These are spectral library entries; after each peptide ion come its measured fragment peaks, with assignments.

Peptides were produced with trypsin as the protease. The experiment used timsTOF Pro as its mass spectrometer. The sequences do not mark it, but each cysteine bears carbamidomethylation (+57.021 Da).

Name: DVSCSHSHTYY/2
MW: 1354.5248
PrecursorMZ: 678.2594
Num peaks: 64
348.1388 16
367.1422 19
385.1495 18
444.1587 20 b4-H2O
455.6747 30 b8²⁺
471.6744 28
484.1835 45
488.1794 16
497.1832 20 b9-H2O²⁺
506.1969 51 b9²⁺
523.2419 48
544.2713 43
551.7123 20
555.2447 100
562.2118 21 y9-H2O²⁺
562.7101 45
565.7271 17
565.7770 26
565.8067 17
571.2150 49 y9²⁺
574.2272 19
578.7177 24 b10-H2O²⁺
579.2264 19
587.7293 54 b10²⁺
588.2232 23
596.7330 27
607.2663 49
628.7770 42
630.2452 18
637.3055 20
646.3123 33
647.2651 21
647.3190 41
657.8163 19
658.2582 19
669.2617 96 precursor-H2O²⁺
669.8129 19
670.2562 47
670.2749 47 y5
680.3414 46
696.2477 44
710.2657 20
773.2822 20 b7
779.2813 69
798.2937 19
850.3955 39
864.3363 19
894.3666 32 y7
896.3618 19
910.3361 54 b8
946.4205 25
960.3518 17
965.3802 18
1010.4144 49
1011.3763 25 b9
1011.4277 50
1012.3661 34
1012.4181 20
1045.4865 17
1109.4967 54
1123.4197 24 y9-H2O
1125.4297 22
1130.5428 77
1141.4259 28 y9
Probability correct: 99%

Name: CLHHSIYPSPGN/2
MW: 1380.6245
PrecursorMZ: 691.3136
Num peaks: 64
287.1301 42 y3
328.1389 22
339.1730 18
357.1341 18 y4-NH3
366.1769 15
374.1656 26 y4
415.1713 21
416.1957 15
426.0817 17
431.1443 16
440.2474 16
442.2076 19
447.1996 15 b7-H2O²⁺
447.2333 21
453.2004 16 y5-H2O
471.1798 28
471.2133 51 y5
496.2234 19
504.1898 27
530.2278 22 b4-H2O
533.2514 28
540.2473 24
548.2332 33 b4
563.6573 18
591.7512 26
611.7816 23
617.2108 18
618.2496 24
624.2372 19
625.2859 23 b11²⁺
627.3378 20
630.7625 20
634.7912 22
635.2588 36 b5
639.2924 24
650.2977 21
652.3047 25
669.3011 19
682.7888 18 precursor-NH3²⁺
693.3499 36
704.3372 31
715.2952 16
721.3576 21
731.3314 19
748.3488 56 b6
749.3347 22
775.3412 29
786.3779 19
883.4150 16 a7
884.4239 32
884.4679 20
893.4044 21 b7-H2O
895.4080 16
911.4039 100 b7
911.4308 23
1014.4739 18
1063.4553 19
1077.4736 15 b9-H2O
1078.4950 19
1079.4907 28
1095.4894 27 b9
1097.4945 37
1099.1279 17
1110.5116 18
Probability correct: 99%